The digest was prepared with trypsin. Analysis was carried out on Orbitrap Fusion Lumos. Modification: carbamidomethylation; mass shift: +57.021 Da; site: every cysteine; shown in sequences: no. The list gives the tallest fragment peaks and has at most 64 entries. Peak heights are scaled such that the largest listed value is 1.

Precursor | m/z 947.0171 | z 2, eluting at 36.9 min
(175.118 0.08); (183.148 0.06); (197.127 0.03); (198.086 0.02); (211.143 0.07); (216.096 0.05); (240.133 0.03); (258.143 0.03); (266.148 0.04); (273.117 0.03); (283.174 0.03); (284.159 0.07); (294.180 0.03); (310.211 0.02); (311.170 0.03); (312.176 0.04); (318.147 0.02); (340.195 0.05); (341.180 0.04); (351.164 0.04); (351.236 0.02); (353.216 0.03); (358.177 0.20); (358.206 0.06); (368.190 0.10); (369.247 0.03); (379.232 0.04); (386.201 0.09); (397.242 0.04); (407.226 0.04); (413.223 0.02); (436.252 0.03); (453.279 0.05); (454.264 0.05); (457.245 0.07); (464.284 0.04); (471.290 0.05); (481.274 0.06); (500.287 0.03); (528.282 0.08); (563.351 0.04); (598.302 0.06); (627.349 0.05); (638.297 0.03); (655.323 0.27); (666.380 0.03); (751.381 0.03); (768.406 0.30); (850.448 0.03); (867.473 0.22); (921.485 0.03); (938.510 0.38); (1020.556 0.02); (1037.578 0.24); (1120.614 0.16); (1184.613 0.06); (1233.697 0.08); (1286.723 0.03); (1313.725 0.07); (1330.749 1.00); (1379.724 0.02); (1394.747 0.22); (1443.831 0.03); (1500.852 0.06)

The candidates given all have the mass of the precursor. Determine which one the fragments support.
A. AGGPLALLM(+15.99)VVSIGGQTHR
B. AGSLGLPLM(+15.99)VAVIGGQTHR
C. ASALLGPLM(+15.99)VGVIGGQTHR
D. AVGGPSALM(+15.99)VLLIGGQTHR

Option B: AGSLGLPLM(+15.99)VAVIGGQTHR. Per candidate, the matched b and y ions number 7 for A, 13 for B, 7 for C and 6 for D.

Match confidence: confident, 99%
Identified fragments: 175.118 = y1, 183.148 = internal LP-CO, 198.086 = b3-H2O, 211.143 = internal LP, 216.096 = b3, 240.133 = internal GSL-H2O, 258.143 = internal GSL, 311.170 = b4-H2O, 312.176 = y2, 318.147 = internal M(+15.99)VA, 358.177 = internal PLM(+15.99), 358.206 = a5, 368.190 = b5-H2O, 386.201 = b5, 413.223 = y3, 457.245 = internal PLM(+15.99)V, 481.274 = b6-H2O, 528.282 = internal PLM(+15.99)VA, 598.302 = y5, 627.349 = internal PLM(+15.99)VAV, 638.297 = y6-NH3, 655.323 = y6, 751.381 = y7-NH3, 768.406 = y7, 850.448 = y8-NH3, 867.473 = y8, 921.485 = y9-NH3, 938.510 = y9, 1020.556 = y10-NH3, 1037.578 = y10, 1120.614 = y11-CH4SO, 1184.613 = y11, 1233.697 = y12-CH4SO, 1330.749 = y13-CH4SO, 1394.747 = y13, 1443.831 = y14-CH4SO, 1500.852 = y15-CH4SO